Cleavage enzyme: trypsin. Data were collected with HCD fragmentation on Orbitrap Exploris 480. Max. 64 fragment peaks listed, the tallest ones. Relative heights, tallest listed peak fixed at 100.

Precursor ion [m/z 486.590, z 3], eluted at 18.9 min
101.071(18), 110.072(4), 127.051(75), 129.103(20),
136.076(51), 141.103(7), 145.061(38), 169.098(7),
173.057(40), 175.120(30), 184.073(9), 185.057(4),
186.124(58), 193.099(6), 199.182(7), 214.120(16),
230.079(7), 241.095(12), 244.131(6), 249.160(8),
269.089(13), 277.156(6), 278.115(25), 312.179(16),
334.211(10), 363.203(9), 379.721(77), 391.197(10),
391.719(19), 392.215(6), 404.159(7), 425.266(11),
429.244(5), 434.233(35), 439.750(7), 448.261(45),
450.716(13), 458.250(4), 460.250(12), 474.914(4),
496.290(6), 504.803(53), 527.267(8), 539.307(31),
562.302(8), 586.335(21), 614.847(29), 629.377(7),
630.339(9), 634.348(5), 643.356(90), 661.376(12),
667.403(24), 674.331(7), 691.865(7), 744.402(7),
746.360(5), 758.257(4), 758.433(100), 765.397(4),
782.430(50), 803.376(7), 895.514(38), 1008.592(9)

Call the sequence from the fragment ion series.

Since the precursor at m/z 486.590 has charge 3+, its neutral mass is 1456.748 Da.

In the y series, reading runs from the C-terminus and begins at water plus a proton (19.018):
y1 175.120: +156.102 = R
y2 312.179: +137.059 = H
y3 425.266: +113.087 = L/I
y4 539.307: +114.041 = N
y5 667.403: +128.096 = K
y6 782.430: +115.027 = D
y7 895.514: +113.084 = L/I
y8 1008.592: +113.078 = L/I
MH+ exceeds the last y ion by 449.16, corresponding to a stretch of undetermined residues

Beginning at a proton (1.007), read the b ions from the N-terminus:
b2 173.057: +172.050 = perhaps D + G (order unknown)
b3 230.079: +57.022 = G

Given the precursor mass, the b ion at 230.079 and the y ion at 1008.592 break bonds that are 220.09 apart: perhaps G + Y (order unknown)

Together the steps give {172.050}G{220.09}LLDKNLHR, with each open stretch written as its mass. Each L may be isoleucine.

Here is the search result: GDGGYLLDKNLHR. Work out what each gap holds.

172.050 = GD (calculated 172.048)
220.09 = GY (calculated 220.085)
Calculated mass 1456.742 Da; observed 1456.748 Da.

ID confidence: 0.99
Annotated peaks:
110.072 imm(H)
136.076 imm(Y)
145.061 a2
173.057 b2
175.120 y1
230.079 b3
244.131 internal DK
249.160 internal YL-CO
269.089 b4-H2O
277.156 internal YL
278.115 internal GGY
312.179 y2
391.197 internal GGYL
391.719 y6++
425.266 y3
439.750 y7-NH3++
448.261 y7++
496.290 y8-NH3++
504.803 y8++
539.307 y4
586.335 y9++
614.847 y10++
634.348 y11-H2O++
643.356 y11++
667.403 y5
691.865 y12-H2O++
765.397 y6-NH3
782.430 y6
895.514 y7
1008.592 y8